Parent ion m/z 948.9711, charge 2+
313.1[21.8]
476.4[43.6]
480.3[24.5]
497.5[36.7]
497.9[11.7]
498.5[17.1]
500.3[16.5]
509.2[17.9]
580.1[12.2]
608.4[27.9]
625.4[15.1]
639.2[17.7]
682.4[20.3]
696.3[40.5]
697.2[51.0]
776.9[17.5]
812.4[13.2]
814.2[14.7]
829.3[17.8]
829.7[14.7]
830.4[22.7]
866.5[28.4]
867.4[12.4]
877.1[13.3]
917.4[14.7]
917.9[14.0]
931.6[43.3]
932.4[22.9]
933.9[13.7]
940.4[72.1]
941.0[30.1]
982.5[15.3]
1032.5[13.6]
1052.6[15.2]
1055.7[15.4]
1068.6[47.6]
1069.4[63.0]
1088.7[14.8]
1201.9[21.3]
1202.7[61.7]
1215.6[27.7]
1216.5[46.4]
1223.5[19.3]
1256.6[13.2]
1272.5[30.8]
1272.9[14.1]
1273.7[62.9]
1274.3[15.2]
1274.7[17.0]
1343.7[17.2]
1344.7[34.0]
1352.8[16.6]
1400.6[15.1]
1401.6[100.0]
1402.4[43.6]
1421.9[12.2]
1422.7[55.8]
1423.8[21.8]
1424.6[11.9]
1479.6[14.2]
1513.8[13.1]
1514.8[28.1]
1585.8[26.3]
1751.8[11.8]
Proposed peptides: {"NVVALGAGFSDGLGYGGNTK": 0.99}
Monoisotopic mass: 1895.9377 Da | Precursor error: -5.3 ppm | Intensity explained: 32% | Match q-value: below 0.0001 | Neutral mass: 1895.928 Da
Annotated peaks: 476.4 (y5), 639.2 (y6), 696.3 (y7), 866.5 (y9), 1068.6 (y11), 1215.6 (y12), 1272.5 (y13), 1343.7 (y14), 1513.8 (y16), 313.1 (b3), 497.5 (b5), 625.4 (b7), 682.4 (b8), 1088.7 (b12), 1421.9 (b15), 480.3 (b5-17), 608.4 (b7-17), 812.4 (b9-17), 940.4 (prec-18^2), 867.4 (y9 13C)

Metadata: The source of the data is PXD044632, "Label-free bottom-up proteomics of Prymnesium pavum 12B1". The specimen is from Prymnesium parvum. Sample details: strain: 12B1; material: lyophilized cell pellet; extract: tryptic peptides (urea/SDS lysate). Protease: trypsin. Fragmentation by CID; spectra measured on Orbitrap Fusion. Expect fragment mass errors of up to 0.5 m/z.